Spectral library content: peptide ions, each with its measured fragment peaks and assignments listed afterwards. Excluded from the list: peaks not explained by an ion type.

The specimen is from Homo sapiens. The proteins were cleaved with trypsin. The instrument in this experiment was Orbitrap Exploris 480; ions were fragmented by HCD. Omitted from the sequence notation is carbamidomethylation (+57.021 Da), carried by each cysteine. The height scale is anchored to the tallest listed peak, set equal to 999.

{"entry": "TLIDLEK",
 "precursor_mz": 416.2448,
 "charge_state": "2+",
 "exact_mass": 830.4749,
 "data": [[129.103, 119, "y1-H2O"], [130.087, 68, "y1-NH3"], [147.113, 135, "y1"], [187.144, 999, "a2"], [197.129, 40, "b2-H2O"], [199.181, 30, "internal LI-CO"], [201.124, 44, "internal ID-CO"], [215.140, 180, "b2"], [227.176, 13, "internal LI"], [229.119, 70, "internal ID"], [243.135, 36, "internal LE"], [258.145, 88, "y2-H2O"], [276.156, 94, "y2"], [342.202, 71, "internal LID"], [358.161, 32, "internal DLE"], [389.240, 114, "y3"], [443.250, 27, "b4"], [471.245, 34, "internal IDLE"], [486.259, 12, "y4-H2O"], [504.267, 174, "y4"], [599.341, 20, "y5-H2O"], [617.351, 521, "y5"], [730.436, 74, "y6"]]}
Probability correct: 0.98